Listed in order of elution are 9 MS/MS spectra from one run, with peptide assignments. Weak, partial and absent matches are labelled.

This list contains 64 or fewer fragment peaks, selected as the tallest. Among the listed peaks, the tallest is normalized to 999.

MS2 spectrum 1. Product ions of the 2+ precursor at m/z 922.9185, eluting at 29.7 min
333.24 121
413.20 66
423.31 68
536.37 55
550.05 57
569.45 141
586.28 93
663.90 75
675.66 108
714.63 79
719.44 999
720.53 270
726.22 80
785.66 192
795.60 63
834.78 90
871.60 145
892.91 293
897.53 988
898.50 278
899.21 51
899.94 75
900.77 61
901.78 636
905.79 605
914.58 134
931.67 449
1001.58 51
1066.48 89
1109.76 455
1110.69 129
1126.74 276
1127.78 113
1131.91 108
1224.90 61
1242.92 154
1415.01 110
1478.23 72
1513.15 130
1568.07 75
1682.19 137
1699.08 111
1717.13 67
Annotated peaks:
| m/z | ion |
|---|---|
| 333.24 | y3 +ADK |
| 719.44 | y7 |
| 834.78 | y8 +D |
| 931.67 | y9 +P |
| 1131.91 | y11 +AE |
| 586.28 | b4 |
| 714.63 | b5 +Q |
| 785.66 | b6 +A |
| 1126.74 | b9 +EPD |
| 1699.08 | b15 |
| 1242.92 | y12-NH3 |
| 569.45 | b4-NH3 |
| 897.53 | b7-NH3 |
| 1109.76 | b9-NH3 |
| 720.53 | y7 iso1 |
| 898.50 | b7-NH3 iso1 |
| 1110.69 | b9-NH3 iso1 |
| 1127.78 | b9 iso1 |
What it could be:
1. [+43.0058]-QREEQAEPDGTEVADK, probability 75%

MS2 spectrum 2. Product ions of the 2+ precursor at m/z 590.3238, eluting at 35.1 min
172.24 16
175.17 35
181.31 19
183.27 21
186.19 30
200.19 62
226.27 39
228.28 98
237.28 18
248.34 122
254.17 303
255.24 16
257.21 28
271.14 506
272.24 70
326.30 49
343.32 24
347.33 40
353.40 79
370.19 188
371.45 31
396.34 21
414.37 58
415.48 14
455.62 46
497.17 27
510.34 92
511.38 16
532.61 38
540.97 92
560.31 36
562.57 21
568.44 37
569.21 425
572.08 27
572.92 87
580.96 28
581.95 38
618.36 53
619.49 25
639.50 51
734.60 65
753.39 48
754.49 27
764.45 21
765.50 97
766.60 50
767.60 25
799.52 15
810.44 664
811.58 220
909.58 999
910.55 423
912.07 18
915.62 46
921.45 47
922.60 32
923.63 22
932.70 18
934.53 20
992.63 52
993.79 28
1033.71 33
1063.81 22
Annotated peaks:
| m/z | ion |
|---|---|
| 248.34 | y2 +TK |
| 347.33 | y3 +V |
| 510.34 | y4 +Y |
| 639.50 | y5 +E |
| 753.39 | y6 +N |
| 810.44 | y7 +G |
| 909.58 | y8 +V |
| 540.97 | y9++ +K[+43.0058] |
| 271.14 | b2 +VK[+43.0058] |
| 370.19 | b3 +V |
| 1033.71 | b9 |
| 254.17 | b2-NH3 |
| 353.40 | b3-NH3 |
| 915.62 | b8-NH3 |
| 511.38 | y4 iso1 |
| 754.49 | y6 iso1 |
| 811.58 | y7 iso1 |
| 910.55 | y8 iso1 |
What it could be:
1. VK[+43.0058]VGNEYVTK, probability 80%
2. [+43.0058]-VKVGNEYVTK, probability 5%
The peaks do not settle the modification site.

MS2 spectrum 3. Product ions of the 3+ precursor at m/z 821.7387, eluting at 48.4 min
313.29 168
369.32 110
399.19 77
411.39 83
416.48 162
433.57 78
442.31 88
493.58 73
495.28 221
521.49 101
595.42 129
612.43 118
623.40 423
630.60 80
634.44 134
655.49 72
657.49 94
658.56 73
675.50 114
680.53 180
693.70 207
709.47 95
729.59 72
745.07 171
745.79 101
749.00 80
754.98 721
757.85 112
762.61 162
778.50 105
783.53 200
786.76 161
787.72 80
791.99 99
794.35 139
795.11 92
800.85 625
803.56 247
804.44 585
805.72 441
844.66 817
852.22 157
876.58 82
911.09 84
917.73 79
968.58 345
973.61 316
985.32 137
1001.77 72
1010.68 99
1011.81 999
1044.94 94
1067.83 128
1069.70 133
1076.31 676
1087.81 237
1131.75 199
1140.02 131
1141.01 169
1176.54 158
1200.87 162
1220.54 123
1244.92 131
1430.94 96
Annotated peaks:
| m/z | ion |
|---|---|
| 1001.77 | y8 |
| 680.53 | y11++ +N[+0.9840]DK |
| 745.07 | y12++ +E |
| 794.35 | y13++ +V |
| 852.22 | y14++ +D |
| 917.73 | y15++ +M |
| 1011.81 | y17++ +ST |
| 1076.31 | y18++ +E |
| 1140.02 | y19++ +Q |
| 313.29 | b3 +LAQ |
| 442.31 | b4 +E |
| 973.61 | b17++ |
What it could be:
1. LAQESTMDVEN[+0.9840]DKQQLDEKLK, probability 65%
2. LAQESTMDVENDKQQ[+0.9840]LDEKLK, probability 20%
3. LAQESTMDVENDKQ[+0.9840]QLDEKLK, probability 10%
The peaks do not settle the modification site.

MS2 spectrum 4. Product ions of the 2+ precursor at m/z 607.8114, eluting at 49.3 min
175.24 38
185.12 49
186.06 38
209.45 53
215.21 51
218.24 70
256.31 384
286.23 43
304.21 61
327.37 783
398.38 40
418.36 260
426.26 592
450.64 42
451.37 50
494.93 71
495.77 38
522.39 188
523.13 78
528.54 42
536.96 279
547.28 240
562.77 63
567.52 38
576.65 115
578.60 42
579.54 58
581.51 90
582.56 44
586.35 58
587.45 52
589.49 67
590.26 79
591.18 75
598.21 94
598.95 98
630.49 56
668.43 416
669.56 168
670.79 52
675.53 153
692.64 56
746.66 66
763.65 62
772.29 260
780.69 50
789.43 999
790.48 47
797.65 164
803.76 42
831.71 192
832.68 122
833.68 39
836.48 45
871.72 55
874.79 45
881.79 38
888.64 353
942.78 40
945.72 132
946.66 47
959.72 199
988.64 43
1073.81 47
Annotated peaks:
| m/z | ion |
|---|---|
| 175.24 | y1 +R |
| 304.21 | y2 +E |
| 418.36 | y3 +N |
| 547.28 | y4 +E |
| 675.53 | y5 +Q |
| 789.43 | y6 +N |
| 888.64 | y7 +V |
| 959.72 | y8 +A |
| 536.96 | y9++ +L |
| 256.31 | b2 +[+43.0058]-VL |
| 327.37 | b3 +A |
| 426.26 | b4 +V |
| 668.43 | b6 +NQ |
| 797.65 | b7 +E |
| 286.23 | y2-H2O |
| 522.39 | b5-H2O |
| 398.38 | a4 |
| 598.95 | p-H2O++ |
| 669.56 | b6 iso1 |
| 790.48 | y6 iso1 |
What it could be:
1. [+43.0058]-VLAVNQENER, probability 90%
Chemical formula: C49H83N17O19
Cleavages seen: 9 of 9
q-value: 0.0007

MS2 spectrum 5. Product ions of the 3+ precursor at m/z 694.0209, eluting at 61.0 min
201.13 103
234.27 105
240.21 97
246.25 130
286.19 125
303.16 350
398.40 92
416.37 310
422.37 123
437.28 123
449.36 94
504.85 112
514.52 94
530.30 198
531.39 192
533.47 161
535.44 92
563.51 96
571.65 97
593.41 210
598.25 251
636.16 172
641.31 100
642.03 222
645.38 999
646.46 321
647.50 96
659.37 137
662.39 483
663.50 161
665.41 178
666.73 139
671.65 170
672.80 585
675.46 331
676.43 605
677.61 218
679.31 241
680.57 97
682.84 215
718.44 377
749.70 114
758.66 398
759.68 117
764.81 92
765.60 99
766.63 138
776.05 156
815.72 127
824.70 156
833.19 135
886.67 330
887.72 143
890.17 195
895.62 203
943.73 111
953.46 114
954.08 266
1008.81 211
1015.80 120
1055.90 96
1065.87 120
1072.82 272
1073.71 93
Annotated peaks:
| m/z | ion |
|---|---|
| 303.16 | y2 +QR |
| 416.37 | y3 +L |
| 530.30 | y4 +N |
| 645.38 | y5 +D |
| 758.66 | y6 +I |
| 886.67 | y7 +Q |
| 1015.80 | y8 +E |
| 1072.82 | y9 +G |
| 593.41 | y10++ +L |
| 766.63 | b7 |
| 895.62 | b8 +E |
| 1008.81 | b9 +L |
| 504.85 | b9++ |
| 1065.87 | b10 +G |
| 533.47 | b10++ |
| 598.25 | b11++ +E |
| 718.44 | b13++ +QI |
| 776.05 | b14++ +D |
| 833.19 | b15++ +N |
| 398.40 | y3-H2O |
| 646.46 | y5 iso1 |
| 759.68 | y6 iso1 |
| 887.72 | y7 iso1 |
| 1073.71 | y9 iso1 |
What it could be:
1. [+57.0215]-KHADSVAELGEQIDNLQR, probability 40%
2. K[+57.0215]HADSVAELGEQIDNLQR, probability 10%
3. KH[+57.0215]ADSVAELGEQIDNLQR, probability 10%
The peaks do not settle the modification site.

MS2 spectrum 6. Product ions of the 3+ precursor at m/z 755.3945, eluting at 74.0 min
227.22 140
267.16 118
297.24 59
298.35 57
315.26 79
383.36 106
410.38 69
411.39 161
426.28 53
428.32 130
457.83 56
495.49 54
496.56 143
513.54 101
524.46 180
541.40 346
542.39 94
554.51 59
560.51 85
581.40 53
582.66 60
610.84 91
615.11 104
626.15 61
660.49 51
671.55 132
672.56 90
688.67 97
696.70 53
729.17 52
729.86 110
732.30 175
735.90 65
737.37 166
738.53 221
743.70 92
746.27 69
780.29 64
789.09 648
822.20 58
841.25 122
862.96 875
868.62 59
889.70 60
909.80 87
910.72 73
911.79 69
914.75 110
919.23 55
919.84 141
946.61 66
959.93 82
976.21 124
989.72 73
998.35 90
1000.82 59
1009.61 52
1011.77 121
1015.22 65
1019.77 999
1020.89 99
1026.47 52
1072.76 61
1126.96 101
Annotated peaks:
| m/z | ion |
|---|---|
| 560.51 | y5 |
| 914.75 | y9 |
| 457.83 | y9++ |
| 615.11 | y13++ |
| 696.70 | y14++ +Y |
| 789.09 | y16++ +AN |
| 919.23 | y18++ +LF |
| 976.21 | y19++ +N |
| 1019.77 | y20++ +S |
| 227.22 | b2 +LL |
| 428.32 | b4 +SN |
| 541.40 | b5 +L |
| 315.26 | y3-NH3 |
| 524.46 | b5-NH3 |
| 660.49 | a6 |
| 542.39 | b5 iso1 |
What it could be:
1. LLSNLFANYAGADAPADK[+43.0058]GKGK, probability 20%
2. LLSNLFANYAGADAPADKGK[+43.0058]GK, probability 15%
The peaks do not settle the modification site.

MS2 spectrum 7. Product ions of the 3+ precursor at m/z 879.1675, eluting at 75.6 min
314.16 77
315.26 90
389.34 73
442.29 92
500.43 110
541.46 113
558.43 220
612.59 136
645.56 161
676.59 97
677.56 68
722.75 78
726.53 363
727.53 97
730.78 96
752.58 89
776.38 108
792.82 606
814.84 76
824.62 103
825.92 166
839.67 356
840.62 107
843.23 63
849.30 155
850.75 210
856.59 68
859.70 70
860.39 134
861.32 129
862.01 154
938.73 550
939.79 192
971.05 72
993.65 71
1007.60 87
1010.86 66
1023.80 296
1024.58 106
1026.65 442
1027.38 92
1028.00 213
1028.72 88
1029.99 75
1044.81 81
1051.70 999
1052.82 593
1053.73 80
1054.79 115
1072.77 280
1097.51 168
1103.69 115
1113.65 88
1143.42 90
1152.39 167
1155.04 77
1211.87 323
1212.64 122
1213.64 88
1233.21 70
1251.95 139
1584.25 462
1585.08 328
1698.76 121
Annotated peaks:
| m/z | ion |
|---|---|
| 676.59 | y5 |
| 1026.65 | y8 +PRP |
| 1211.87 | y10 +GK |
| 792.82 | y13++ +PFQ[+0.9840] |
| 612.59 | b6 |
| 726.53 | b7 +N |
| 839.67 | b8 +L |
| 938.73 | b9 +V |
| 1051.70 | b10 +I |
| 1152.39 | b21++ |
| 315.26 | y2-H2O |
| 1143.42 | b21-H2O++ |
| 1023.80 | a10 |
| 727.53 | b7 iso1 |
| 840.62 | b8 iso1 |
| 939.79 | b9 iso1 |
| 1052.82 | b10 iso1 |
What it could be:
1. RVGEAVNLVIPFQ[+0.9840]GKPRPELTWK, probability 50%
2. RVGEAVNLVIPFQGKPRPELTWK as its M+1 isotope, probability 40%
Either deamidation, or the instrument picked a heavier isotope.

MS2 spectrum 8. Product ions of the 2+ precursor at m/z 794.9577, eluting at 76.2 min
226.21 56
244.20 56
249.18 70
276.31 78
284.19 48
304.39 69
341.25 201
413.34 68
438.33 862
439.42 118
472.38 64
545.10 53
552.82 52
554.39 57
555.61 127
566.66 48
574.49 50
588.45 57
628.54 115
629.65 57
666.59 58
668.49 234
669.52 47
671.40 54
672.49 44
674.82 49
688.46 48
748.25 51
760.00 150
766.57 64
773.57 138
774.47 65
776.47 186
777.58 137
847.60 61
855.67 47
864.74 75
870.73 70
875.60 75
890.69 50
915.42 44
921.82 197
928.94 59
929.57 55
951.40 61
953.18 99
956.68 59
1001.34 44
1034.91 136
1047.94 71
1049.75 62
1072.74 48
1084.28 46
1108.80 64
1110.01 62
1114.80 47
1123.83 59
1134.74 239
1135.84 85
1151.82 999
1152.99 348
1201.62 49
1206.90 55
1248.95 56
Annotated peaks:
| m/z | ion |
|---|---|
| 244.20 | y2 +PK |
| 341.25 | y3 +P |
| 438.33 | y4 +P |
| 921.82 | y9 |
| 1034.91 | y10 +I |
| 555.61 | b4 |
| 668.49 | b5 +I |
| 864.74 | b7 +PV |
| 1151.82 | b10 +TGE |
| 1248.95 | b11 +P |
| 847.60 | b7-NH3 |
| 1134.74 | b10-NH3 |
| 1123.83 | a10 |
| 439.42 | y4 iso1 |
| 669.52 | b5 iso1 |
| 1135.84 | b10-NH3 iso1 |
| 1152.99 | b10 iso1 |
What it could be:
1. [+43.0058]-LRLEIPVTGEPPPK, probability 30%

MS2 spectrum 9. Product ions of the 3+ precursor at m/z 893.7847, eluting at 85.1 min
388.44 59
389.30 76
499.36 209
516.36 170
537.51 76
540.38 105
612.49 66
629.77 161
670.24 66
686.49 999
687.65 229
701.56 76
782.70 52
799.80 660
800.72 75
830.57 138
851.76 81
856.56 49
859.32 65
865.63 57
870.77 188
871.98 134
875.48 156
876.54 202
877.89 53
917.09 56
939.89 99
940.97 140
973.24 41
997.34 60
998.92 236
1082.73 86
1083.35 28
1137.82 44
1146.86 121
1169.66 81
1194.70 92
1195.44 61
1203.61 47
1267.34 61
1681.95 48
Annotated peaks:
| m/z | ion |
|---|---|
| 516.36 | y4 |
| 629.77 | y5 +I |
| 799.80 | y7 +IG |
| 870.77 | y8 +A |
| 998.92 | y9 +Q |
| 537.51 | b4 |
| 1681.95 | b14 |
| 940.97 | b16++ +QA |
| 1082.73 | b19++ +IGI |
| 1146.86 | b20++ +Q |
| 612.49 | y5-NH3 |
| 782.70 | y7-NH3 |
| 800.72 | y7 iso1 |
What it could be:
1. EFEMSN[+0.9840]LQSKIEDEQAIGIQLQK, probability 35%
2. EFEMSNLQ[+0.9840]SKIEDEQAIGIQLQK, probability 25%
3. EFEMSNLQSKIEDEQAIGIQLQK as its M+1 isotope, probability 15%
4. EFEMSNLQSKIEDEQ[+0.9840]AIGIQLQK, probability 10%

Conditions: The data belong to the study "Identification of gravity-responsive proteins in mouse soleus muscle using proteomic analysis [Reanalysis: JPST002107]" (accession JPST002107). Derived from Mus musculus. Proteins were digested with trypsin. The instrument in this experiment was LTQ Orbitrap Elite; ions were fragmented by CID. MS2 resolution: low (0.5 m/z tolerance).